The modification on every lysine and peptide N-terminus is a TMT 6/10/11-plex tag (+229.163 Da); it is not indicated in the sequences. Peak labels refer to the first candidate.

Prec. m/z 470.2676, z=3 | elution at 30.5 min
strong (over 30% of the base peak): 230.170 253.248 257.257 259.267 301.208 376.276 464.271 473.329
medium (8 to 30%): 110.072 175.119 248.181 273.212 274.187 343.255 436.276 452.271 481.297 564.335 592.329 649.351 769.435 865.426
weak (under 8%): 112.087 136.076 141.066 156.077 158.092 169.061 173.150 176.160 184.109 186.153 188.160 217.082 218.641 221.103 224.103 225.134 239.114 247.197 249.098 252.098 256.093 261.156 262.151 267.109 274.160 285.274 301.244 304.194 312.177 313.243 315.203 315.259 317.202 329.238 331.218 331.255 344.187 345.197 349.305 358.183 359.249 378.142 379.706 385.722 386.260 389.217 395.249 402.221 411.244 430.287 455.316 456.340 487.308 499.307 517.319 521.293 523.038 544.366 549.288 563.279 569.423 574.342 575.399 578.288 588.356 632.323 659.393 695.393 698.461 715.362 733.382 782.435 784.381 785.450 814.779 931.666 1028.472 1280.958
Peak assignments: 136.076 immonium Y | 230.170 whole tag | 273.212 a1 | 301.208 b1 | 359.249 y1-NH3 | 376.276 y1 | 436.276 a2 | 455.316 y2-H2O | 464.271 b2 | 473.329 y2 | 544.366 y3 | 564.335 a3 | 592.329 b3 | 632.323 b4-NH3 | 649.351 b4 | 659.393 y4 | 865.426 b6
ID: AYQGTDAPK, probability 99%
Formula: C57[13C]8H103N13[15N]2O19; Theoretical neutral mass: 1407.7764 Da; Matched intensity: 40%; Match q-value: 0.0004; Protein's organism: Pisum sativum; Measured neutral mass: 1407.781 Da; Order not shown by the fragments: none

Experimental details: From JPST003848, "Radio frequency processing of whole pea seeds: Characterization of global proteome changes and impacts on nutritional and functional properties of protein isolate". Taxon: Lathyrus oleraceus subsp. oleraceus. Peptides were produced with trypsin as the protease. Mass spectrometer: Q Exactive.